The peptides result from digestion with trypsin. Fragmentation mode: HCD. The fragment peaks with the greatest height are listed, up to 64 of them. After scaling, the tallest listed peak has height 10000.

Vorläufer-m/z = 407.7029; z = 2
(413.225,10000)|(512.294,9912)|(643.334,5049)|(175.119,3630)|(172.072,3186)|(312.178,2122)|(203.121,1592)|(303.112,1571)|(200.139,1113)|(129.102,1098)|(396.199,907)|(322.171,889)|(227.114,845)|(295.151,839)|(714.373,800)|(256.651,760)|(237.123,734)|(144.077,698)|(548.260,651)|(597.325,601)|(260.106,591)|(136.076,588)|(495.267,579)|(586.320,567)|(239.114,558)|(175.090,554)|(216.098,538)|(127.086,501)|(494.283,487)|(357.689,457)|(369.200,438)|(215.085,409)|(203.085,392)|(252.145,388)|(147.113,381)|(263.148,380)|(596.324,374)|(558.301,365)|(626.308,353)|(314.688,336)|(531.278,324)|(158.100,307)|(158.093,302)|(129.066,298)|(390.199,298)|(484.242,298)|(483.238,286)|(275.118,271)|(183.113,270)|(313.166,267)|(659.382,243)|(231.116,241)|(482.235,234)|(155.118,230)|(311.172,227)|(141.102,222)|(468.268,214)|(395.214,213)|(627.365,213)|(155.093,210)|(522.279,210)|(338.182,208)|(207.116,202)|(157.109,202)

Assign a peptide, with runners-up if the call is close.
#1 (+43.01)-GAMVTHR - confident

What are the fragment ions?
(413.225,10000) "y3"|(512.294,9912) "y4"|(643.334,5049) "y5"|(175.119,3630) "y1"|(172.072,3186) "b2"|(312.178,2122) "y2"|(203.121,1592) "internal MV-CO"|(303.112,1571) "b3"|(200.139,1113) "unknown"|(129.102,1098) "unknown"|(396.199,907) "y3-NH3"|(322.171,889) "y5++"|(227.114,845) "unknown"|(295.151,839) "y2-NH3"|(714.373,800) "y6"|(256.651,760) "y4++"|(237.123,734) "unknown"|(144.077,698) "a2"|(548.260,651) "unknown"|(597.325,601) "unknown"|(260.106,591) "unknown"|(136.076,588) "unknown"|(495.267,579) "y4-NH3"|(586.320,567) "unknown"|(239.114,558) "internal TH"|(175.090,554) "internal AM-CO"|(216.098,538) "unknown"|(127.086,501) "unknown"|(494.283,487) "y4-H2O"|(357.689,457) "y6++"|(369.200,438) "unknown"|(215.085,409) "unknown"|(203.085,392) "internal AM"|(252.145,388) "unknown"|(147.113,381) "unknown"|(263.148,380) "unknown"|(596.324,374) "unknown"|(558.301,365) "unknown"|(626.308,353) "y5-NH3"|(314.688,336) "unknown"|(531.278,324) "unknown"|(158.100,307) "unknown"|(158.093,302) "y1-NH3"|(129.066,298) "unknown"|(390.199,298) "unknown"|(484.242,298) "unknown"|(483.238,286) "unknown"|(275.118,271) "a3"|(183.113,270) "unknown"|(313.166,267) "y5-H2O++"|(659.382,243) "unknown"|(231.116,241) "internal MV"|(482.235,234) "unknown"|(155.118,230) "unknown"|(311.172,227) "unknown"|(141.102,222) "unknown"|(468.268,214) "unknown"|(395.214,213) "y3-H2O"|(627.365,213) "unknown"|(155.093,210) "unknown"|(522.279,210) "unknown"|(338.182,208) "internal VTH"|(207.116,202) "unknown"|(157.109,202) "y1-H2O"

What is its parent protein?
Long-chain-fatty-acid--CoA ligase 1 (ACSL1, P33121), residues 285 to 291.

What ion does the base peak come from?
m/z 413.225 corresponds to y3, i.e. the last 3 residues (THR), charge 1+.

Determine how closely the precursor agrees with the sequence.
The theoretical m/z is 407.7031, which gives an error of -0.4 ppm.

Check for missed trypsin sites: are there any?
None were missed.